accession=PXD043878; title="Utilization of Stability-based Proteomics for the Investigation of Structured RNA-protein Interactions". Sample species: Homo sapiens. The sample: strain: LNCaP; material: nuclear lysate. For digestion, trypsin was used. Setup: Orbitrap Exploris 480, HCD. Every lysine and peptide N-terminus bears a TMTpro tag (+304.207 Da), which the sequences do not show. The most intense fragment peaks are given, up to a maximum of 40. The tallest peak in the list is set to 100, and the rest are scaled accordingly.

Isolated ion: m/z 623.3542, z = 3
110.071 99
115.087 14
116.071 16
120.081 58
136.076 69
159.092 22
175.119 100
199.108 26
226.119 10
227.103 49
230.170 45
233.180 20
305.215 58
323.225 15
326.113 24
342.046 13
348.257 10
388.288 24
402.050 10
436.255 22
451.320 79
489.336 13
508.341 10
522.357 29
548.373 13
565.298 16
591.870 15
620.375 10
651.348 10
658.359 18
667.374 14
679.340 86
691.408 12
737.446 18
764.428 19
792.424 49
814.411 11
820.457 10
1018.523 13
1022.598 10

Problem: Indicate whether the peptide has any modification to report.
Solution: No, none.

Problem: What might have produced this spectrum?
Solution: {"MENLPEINTAK": "very high, 99%"}

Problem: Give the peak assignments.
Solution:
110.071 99 ?
115.087 14 ?
116.071 16 ?
120.081 58 ?
136.076 69 ?
159.092 22 ?
175.119 100 ?
199.108 26 ?
226.119 10 ?
227.103 49 ?
230.170 45 ?
233.180 20 ?
305.215 58 cleaved tag
323.225 15 ?
326.113 24 ?
342.046 13 ?
348.257 10 ?
388.288 24 ?
402.050 10 ?
436.255 22 b1
451.320 79 y1
489.336 13 ?
508.341 10 ?
522.357 29 y2
548.373 13 ?
565.298 16 b2
591.870 15 ?
620.375 10 ?
651.348 10 a3
658.359 18 ?
667.374 14 ?
679.340 86 b3
691.408 12 ?
737.446 18 y4
764.428 19 a4
792.424 49 b4
814.411 11 ?
820.457 10 ?
1018.523 13 b6
1022.598 10 ?

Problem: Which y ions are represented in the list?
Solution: y1, y2 and y4.

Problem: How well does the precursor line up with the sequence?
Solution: Computed m/z 623.3530, giving +2.0 ppm error.

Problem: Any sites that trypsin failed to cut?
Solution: It has none.